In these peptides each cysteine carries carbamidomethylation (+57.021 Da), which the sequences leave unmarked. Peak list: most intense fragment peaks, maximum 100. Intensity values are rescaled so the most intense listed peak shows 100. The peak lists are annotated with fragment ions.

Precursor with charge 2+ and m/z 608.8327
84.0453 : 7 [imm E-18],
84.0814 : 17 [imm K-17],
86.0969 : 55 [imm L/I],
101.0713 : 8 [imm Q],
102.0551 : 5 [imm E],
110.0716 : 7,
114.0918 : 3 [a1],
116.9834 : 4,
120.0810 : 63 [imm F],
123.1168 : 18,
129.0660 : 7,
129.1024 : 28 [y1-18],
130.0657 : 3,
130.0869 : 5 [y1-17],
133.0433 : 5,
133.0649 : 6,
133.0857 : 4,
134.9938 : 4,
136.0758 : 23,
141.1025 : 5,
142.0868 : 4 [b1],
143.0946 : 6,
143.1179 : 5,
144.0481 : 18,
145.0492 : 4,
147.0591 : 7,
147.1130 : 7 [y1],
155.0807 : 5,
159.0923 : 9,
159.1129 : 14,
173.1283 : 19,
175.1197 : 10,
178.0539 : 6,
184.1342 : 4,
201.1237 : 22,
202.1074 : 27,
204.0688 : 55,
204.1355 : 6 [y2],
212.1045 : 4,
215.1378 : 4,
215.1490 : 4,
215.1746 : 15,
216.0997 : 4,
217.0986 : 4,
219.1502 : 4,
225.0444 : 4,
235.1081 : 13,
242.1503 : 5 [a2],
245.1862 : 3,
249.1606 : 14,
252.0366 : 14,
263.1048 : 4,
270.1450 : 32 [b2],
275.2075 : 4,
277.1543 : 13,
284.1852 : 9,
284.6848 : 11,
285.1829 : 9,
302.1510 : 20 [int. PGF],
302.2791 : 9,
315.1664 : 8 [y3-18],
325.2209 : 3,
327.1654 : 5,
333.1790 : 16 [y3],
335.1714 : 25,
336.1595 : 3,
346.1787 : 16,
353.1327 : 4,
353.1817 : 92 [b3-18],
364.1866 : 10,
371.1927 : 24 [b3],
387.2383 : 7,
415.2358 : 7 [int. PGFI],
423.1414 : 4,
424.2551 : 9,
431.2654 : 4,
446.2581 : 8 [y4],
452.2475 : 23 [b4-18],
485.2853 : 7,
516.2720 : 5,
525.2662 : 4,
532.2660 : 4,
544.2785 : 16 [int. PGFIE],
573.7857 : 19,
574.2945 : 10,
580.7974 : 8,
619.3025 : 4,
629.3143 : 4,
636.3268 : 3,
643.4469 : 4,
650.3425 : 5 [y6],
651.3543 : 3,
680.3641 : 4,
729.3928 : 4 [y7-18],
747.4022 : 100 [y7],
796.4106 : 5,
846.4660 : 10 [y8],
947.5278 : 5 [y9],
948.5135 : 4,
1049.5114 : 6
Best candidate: (fo)-LQTVPGFIEGK
Assignment confidence: very likely
Other contenders: -
Elemental formula: C56H89N13O17; Monoisotopic mass: 1215.6499 Da; Intensity explained: 48%; Cleavages seen: 9 of 10; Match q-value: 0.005; From protein: Extrinsic protein in photosystem II (Esi_0099_0089, D8LUC2); Organism: Ectocarpus siliculosus

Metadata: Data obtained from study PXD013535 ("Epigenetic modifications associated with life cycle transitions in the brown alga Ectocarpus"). The specimen is from Ectocarpus siliculosus. Digest: trypsin. Recorded with HCD fragmentation (instrument: Q Exactive HF-X).